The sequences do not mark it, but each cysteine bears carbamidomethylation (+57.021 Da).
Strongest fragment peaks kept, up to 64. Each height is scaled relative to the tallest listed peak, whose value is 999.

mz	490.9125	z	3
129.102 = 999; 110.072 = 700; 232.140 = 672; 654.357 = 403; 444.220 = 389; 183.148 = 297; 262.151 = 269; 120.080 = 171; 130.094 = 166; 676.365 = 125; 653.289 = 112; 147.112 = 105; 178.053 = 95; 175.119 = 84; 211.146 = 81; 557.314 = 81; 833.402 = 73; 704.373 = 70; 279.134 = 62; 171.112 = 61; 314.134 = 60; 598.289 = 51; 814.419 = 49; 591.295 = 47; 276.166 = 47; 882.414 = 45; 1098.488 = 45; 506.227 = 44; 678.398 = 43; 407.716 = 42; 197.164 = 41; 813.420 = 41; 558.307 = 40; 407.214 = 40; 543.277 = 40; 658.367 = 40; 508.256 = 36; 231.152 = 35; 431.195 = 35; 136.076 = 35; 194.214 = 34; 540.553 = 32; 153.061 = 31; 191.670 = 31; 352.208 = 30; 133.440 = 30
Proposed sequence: FKPTDTKFEDSR, 0.90
Error: +0.4 ppm
Cleavages seen: 7 of 11
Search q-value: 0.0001
Protein match: Iron-compound ABC transporter, iron-compound-binding protein (SP_1872, A0A0H2URK5)
Observed mass: 1469.716 Da
Peak identities:
262.151 y2
120.080 imm(F)
653.289 y5
175.119 y1
598.289 y10^2
276.166 b2
882.414 y7
1098.488 y9
506.227 y4

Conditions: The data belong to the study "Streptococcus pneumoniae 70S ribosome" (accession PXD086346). Derived from Streptococcus pneumoniae TIGR4. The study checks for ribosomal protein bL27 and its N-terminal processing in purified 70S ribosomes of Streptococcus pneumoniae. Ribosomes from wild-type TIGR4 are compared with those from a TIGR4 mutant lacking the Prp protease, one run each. The proteins were cleaved with trypsin. Analysis was carried out on Q Exactive HF.